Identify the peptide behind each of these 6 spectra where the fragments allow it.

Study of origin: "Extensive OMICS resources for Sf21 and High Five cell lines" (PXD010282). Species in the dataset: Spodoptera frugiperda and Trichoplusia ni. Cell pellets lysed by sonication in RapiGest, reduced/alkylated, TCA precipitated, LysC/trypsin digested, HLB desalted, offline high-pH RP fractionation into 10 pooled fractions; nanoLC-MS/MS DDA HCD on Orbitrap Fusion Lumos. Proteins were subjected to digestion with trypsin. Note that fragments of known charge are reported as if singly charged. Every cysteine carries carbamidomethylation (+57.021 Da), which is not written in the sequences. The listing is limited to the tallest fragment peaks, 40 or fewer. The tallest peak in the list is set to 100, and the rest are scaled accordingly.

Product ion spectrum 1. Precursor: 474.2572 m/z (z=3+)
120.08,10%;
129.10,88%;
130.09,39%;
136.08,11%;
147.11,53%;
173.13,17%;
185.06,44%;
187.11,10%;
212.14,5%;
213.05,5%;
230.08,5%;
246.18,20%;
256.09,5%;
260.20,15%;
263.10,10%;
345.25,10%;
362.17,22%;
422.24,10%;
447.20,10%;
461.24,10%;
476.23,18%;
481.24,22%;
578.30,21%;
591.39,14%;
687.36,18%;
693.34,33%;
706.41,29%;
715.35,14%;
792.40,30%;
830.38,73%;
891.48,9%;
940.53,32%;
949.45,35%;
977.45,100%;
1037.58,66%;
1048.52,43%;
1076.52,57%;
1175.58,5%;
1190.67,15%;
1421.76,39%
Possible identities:
- SN[-17.0265]AKPPHDFVVVK (prob. 75%)
Ion assignments:
ion	m/z
y1 +K	147.11
y2 +V	246.18
y3 +V	345.25
y3^2	173.13
y5 +FV	591.39
y6 +D	706.41
y7^2 +H	422.24
y8 +P	940.53
y9 +P	1037.58
b2 +SN[-17.0265]	185.06
b3 +A	256.09
b5 +KP	481.24
b6 +P	578.30
b7 +H	715.35
b8 +D	830.38
b9 +F	977.45
b10 +V	1076.52
b11 +V	1175.58
y1-18	129.10
y1-17	130.09
a7	687.36
a9	949.45
a10	1048.52
internal-DF	263.10
internal-DFV	362.17
internal-PPHD	447.20
internal-DFVV	461.24
internal-PPHDFV	693.34
Imm-F	120.08

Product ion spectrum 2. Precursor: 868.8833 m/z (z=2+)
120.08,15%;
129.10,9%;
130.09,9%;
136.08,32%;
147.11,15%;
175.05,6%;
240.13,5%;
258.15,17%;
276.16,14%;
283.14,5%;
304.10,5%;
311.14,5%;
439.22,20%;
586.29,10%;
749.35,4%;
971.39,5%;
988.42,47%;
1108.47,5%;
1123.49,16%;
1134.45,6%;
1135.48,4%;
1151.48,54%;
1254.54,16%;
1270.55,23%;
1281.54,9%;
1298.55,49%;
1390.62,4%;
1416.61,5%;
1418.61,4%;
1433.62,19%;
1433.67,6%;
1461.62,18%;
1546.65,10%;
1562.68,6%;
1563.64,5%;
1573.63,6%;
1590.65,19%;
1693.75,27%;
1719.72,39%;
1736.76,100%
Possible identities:
- [+43.0058]-MEAAREEQYFYEK (prob. 90%)
Formula: C76H109N19O26S
Calculated monoisotopic mass: 1735.7512 Da
Bonds covered: 7 of 12
Order taken from the database: A3-Q8
Ion assignments:
ion	m/z
y1 +K	147.11
y2 +E	276.16
y3 +Y	439.22
y4 +F	586.29
y5 +Y	749.35
y11	1433.67
b1 +[+43.0058]-M	175.05
b2 +E	304.10
b8	988.42
b9 +Y	1151.48
b10 +F	1298.55
b11 +Y	1461.62
b12 +E	1590.65
y1-18	129.10
y1-17	130.09
y2-18	258.15
b8-17	971.39
b9-17	1134.45
b12-17	1573.63
a9	1123.49
a10	1270.55
a11	1433.62
precursor	1736.76
internal-YF-28	283.14
internal-YF	311.14
Imm-F	120.08
Imm-Y	136.08

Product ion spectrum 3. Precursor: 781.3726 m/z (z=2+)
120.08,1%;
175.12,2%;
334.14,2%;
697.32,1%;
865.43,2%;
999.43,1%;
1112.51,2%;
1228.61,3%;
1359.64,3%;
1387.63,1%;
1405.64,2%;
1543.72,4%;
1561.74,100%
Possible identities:
- FGEVLENFGPQFR + a sodium ion in place of a proton (+21.982 Da) (site open) (prob. 40%)
Ion assignments:
ion	m/z
y1 +R	175.12
y7	865.43
y10 +VLE[+21.9819]	1228.61
b3 +FGE	334.14
b6 +VLE[+21.9819]	697.32
b12	1387.63
y8-17	999.43
a12	1359.64
precursor	1561.74
Imm-F	120.08

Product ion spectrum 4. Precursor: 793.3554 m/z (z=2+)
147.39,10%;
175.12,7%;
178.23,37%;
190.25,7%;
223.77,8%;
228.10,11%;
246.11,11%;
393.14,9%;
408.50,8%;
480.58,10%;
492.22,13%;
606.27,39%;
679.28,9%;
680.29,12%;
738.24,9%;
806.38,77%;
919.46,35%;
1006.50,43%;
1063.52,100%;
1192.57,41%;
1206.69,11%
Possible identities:
- TSGM[+15.9949]EGSITVNGMER at M+1 (prob. 99%)
Formula: C61H105N19O26S2
Calculated monoisotopic mass: 1583.6920 Da
Bonds covered: 9 of 14
Order taken from the database: T1-G3, T9-V10, G12-E14
Ion assignments:
ion	m/z
y1 +R	175.12
y4 +GME	492.22
y5 +N	606.27
y7 +TV	806.38
y8 +I	919.46
y9 +S	1006.50
y10 +G	1063.52
y11 +E	1192.57
b3 +TSG	246.11
b4 +M[+15.9949]	393.14
b3-18	228.10

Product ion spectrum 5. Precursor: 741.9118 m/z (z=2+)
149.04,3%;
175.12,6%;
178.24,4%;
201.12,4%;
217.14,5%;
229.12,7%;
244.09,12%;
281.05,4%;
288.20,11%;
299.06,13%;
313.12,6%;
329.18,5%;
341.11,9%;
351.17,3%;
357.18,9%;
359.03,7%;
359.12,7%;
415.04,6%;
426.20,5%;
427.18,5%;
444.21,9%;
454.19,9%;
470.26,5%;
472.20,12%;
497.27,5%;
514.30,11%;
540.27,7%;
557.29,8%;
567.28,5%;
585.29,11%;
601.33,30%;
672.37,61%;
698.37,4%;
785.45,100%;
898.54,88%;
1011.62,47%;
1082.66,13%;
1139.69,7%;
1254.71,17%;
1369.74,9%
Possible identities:
- LDN[+0.9840]GALLLASPEIR (prob. 99%)
Formula: C65H111N17O22
Calculated monoisotopic mass: 1481.8090 Da
Bonds covered: 12 of 13
Order taken from the database: P11-E12
Ion assignments:
ion	m/z
y1 +R	175.12
y2 +I	288.20
y4 +PE	514.30
y5 +S	601.33
y6 +A	672.37
y7 +L	785.45
y8 +L	898.54
y9 +L	1011.62
y10 +A	1082.66
y11 +G	1139.69
y12 +N[+0.9840]	1254.71
y13 +D	1369.74
b2 +LD	229.12
b5 +N[+0.9840]GA	472.20
b6 +L	585.29
b7 +L	698.37
y4-17	497.27
b5-18	454.19
b6-18	567.28
a2	201.12
a5	444.21
a6	557.29
internal-N[+0.9840]GA	244.09
internal-N[+0.9840]GAL	357.18
internal-DN[+0.9840]GA	359.12

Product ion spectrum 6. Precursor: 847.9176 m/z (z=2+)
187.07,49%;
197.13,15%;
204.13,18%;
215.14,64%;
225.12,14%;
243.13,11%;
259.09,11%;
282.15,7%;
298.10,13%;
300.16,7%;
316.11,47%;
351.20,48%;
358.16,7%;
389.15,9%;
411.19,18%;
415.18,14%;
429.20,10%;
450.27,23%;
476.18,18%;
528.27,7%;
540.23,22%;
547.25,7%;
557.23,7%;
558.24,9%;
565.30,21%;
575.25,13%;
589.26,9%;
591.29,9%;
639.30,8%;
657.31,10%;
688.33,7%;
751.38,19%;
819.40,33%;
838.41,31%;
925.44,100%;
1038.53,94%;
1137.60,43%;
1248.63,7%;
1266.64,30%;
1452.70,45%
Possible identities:
- EIGEEVISSWDVFGK (prob. 99%)
Formula: C77H115N17O26
Calculated monoisotopic mass: 1693.8199 Da
Bonds covered: 12 of 14
Order taken from the database: E1-I2, G14-K15
Ion assignments:
ion	m/z
y2 +GK	204.13
y3 +F	351.20
y4 +V	450.27
y5 +D	565.30
y6 +W	751.38
y7 +S	838.41
y8 +S	925.44
y9 +I	1038.53
y10 +V	1137.60
y11 +E	1266.64
y13 +GE	1452.70
b2 +EI	243.13
b3 +G	300.16
b4 +E	429.20
b5 +E	558.24
b6 +V	657.31
y11-18	1248.63
b2-18	225.12
b3-18	282.15
b4-18	411.19
b5-18	540.23
b6-18	639.30
a2	215.14
internal-GE	187.07
internal-EE	259.09
internal-GEE-18	298.10
internal-GEE	316.11
internal-EEV	358.16
internal-SWD	389.15
internal-GEEV	415.18
internal-SSWD	476.18